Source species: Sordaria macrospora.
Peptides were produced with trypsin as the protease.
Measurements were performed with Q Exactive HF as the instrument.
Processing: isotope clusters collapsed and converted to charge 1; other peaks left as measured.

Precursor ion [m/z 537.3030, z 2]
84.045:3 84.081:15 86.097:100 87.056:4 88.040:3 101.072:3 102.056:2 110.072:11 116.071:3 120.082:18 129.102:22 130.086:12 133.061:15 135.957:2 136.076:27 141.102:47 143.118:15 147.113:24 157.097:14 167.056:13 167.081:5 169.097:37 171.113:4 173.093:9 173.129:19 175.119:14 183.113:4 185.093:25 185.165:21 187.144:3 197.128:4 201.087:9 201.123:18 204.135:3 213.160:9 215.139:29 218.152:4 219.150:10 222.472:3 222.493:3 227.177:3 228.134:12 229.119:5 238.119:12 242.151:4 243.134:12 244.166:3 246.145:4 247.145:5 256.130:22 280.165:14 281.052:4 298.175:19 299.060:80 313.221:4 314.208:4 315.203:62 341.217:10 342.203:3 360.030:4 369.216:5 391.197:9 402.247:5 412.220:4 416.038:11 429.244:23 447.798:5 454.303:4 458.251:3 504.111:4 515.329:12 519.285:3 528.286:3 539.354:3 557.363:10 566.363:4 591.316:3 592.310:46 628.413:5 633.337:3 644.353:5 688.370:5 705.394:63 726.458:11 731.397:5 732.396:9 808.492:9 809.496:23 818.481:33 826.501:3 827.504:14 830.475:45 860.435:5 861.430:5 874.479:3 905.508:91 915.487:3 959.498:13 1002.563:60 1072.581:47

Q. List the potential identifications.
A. APSLLYNPAK
P(correct): 99%
Next best: none close

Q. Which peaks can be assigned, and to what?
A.
m/z 86.097: imm L/I
m/z 905.508: y8+
m/z 705.394: y6+
m/z 315.203: y3+
m/z 1002.563: y9+
m/z 141.102: a2+
m/z 592.310: y5+
m/z 169.097: b2+
m/z 818.481: y7+
m/z 136.076: imm Y
m/z 185.093: internal-PS
m/z 147.113: y1+
m/z 429.244: y4+
m/z 129.102: y1-H2O+
m/z 256.130: b3+
m/z 298.175: y3-NH3+
m/z 201.123: y2-NH3+
m/z 84.081: imm K-NH3
m/z 157.097: internal-PS-CO
m/z 130.086: y1-NH3+
m/z 238.119: b3-H2O+
m/z 228.134: a3+
m/z 341.217: a4+
m/z 391.197: internal-LYN
m/z 369.216: b4+
m/z 167.081: internal-PS-H2O
m/z 688.370: y6-NH3+
m/z 87.056: imm N
m/z 314.208: internal-SLL
m/z 412.220: y4-NH3+
m/z 218.152: y2+
m/z 227.177: internal-LL

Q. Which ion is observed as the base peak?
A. The peak at m/z 86.097 is the ion imm L/I, which here means the immonium ion of leucine or isoleucine.

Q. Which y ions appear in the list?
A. y1, y2, y3, y4, y5, y6, y7, y8 and y9.

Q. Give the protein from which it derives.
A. ER membrane protein complex subunit 2 (SMACR_08351, A0A8S8ZQM2), residues 2 to 11.